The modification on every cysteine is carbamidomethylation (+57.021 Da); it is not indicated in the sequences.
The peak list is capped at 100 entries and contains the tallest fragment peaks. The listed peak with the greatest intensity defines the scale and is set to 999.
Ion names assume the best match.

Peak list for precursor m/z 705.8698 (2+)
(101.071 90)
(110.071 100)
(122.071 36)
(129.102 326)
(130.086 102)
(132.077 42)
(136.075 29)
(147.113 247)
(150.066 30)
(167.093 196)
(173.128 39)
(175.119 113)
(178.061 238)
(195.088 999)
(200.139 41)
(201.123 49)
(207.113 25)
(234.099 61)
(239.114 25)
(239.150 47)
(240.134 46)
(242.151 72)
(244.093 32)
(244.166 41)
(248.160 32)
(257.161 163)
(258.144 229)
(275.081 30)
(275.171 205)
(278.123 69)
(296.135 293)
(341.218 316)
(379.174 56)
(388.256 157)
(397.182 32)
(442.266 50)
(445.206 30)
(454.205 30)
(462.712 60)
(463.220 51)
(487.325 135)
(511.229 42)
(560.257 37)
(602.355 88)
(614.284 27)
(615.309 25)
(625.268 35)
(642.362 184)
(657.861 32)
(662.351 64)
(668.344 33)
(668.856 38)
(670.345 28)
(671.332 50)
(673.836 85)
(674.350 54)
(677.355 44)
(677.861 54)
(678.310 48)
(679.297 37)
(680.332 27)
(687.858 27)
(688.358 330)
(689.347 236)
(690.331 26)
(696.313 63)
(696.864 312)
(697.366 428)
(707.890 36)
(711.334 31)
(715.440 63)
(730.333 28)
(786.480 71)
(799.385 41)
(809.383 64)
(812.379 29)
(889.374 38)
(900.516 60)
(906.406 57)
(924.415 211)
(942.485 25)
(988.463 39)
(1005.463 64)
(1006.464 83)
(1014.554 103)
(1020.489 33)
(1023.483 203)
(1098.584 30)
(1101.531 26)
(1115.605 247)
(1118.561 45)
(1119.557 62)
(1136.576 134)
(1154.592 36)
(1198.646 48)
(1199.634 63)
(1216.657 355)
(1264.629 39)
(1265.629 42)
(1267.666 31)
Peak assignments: 147.113 (y1) | 275.171 (y2) | 388.256 (y3) | 487.325 (y4) | 602.355 (y5) | 715.440 (y6) | 786.480 (y7) | 900.516 (y8) | 1014.554 (y9) | 1115.605 (y10) | 1216.657 (y11) | 677.355 (y12 2+) | 195.088 (b2) | 296.135 (b3) | 397.182 (b4) | 511.229 (b5) | 625.268 (b6) | 696.313 (b7) | 809.383 (b8) | 924.415 (b9) | 462.712 (b9 2+) | 1023.483 (b10) | 1136.576 (b11) | 1264.629 (b12) | 129.102 (y1-H2O) | 130.086 (y1-NH3) | 257.161 (y2-H2O) | 258.144 (y2-NH3) | 1098.584 (y10-NH3) | 1198.646 (y11-H2O) | 1199.634 (y11-NH3) | 668.856 (y12-NH3 2+) | 278.123 (b3-H2O) | 379.174 (b4-H2O) | 906.406 (b9-H2O) | 454.205 (b9-NH3 2+) | 1005.463 (b10-H2O) | 1006.464 (b10-NH3) | 1118.561 (b11-H2O) | 1119.557 (b11-NH3) | 167.093 (a2) | 696.864 (p-H2O 2+) | 697.366 (p-NH3 2+) | 239.114 (internal HT) | 242.151 (internal IQ) | 341.218 (internal VIQ) | 101.071 (immonium Q) | 110.071 (immonium H) | 677.861 (y12 2+ iso1) | 1265.629 (b12 iso1)
Peptide candidates:
  GHTTNNALDVIQK - 99%
PTMs: none | Elemental formula: C59H99N19O21 | Matched intensity: 72% | Backbone bonds with an ion: 12 of 12 | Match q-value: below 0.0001 | From protein: DNA modification methylase (DW075_01175, A0A415G1H3) | Taxon: Bacteroides xylanisolvens | Measured neutral mass: 1409.725 Da

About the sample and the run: The peptides come from proteins digested with trypsin. The spectra come from Orbitrap Exploris 480, and fragmentation was by HCD.